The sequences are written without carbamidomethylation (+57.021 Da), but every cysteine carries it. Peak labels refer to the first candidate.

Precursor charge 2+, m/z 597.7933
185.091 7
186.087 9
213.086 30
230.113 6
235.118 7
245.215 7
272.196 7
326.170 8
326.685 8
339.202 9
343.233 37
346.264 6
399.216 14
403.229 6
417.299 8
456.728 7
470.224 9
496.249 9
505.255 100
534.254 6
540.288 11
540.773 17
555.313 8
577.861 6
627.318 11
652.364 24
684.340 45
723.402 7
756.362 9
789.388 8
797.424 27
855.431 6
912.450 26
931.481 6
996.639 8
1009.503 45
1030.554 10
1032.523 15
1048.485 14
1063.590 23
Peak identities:
403.229	y3 +LDR
540.288	y4 +H
627.318	y5 +S
684.340	y6 +G
797.424	y7 +L
399.216	y7^2
912.450	y8 +D
456.728	y8^2
1009.503	y9 +P
505.255	y9^2
540.773	y10^2 +A
186.087	b2 +[Carbamyl]-AA
496.249	y9-H2O^2
185.091	internal PD-CO
213.086	internal PD
326.170	internal PDL
470.224	internal PDLGS
Ranked matches:
* [Carbamyl]-AAPDLGSHLDR [99%]
Chemical formula: C49H79N17O18
Calculated monoisotopic mass: 1193.5789 Da
Matched intensity: 61%
Bonds covered: 8 of 10
Neutral mass: 1193.572 Da
Residues the ladder does not order: L9-R11

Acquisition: The material is from Homo sapiens. Recorded for this sample: strain: BT-474; material: cultured breast cancer cells; extract: full proteome, hydrophilic strong anion exchange fractionation; fraction: 9. The protein sample was treated with trypsin for digestion. Fragmentation | HCD.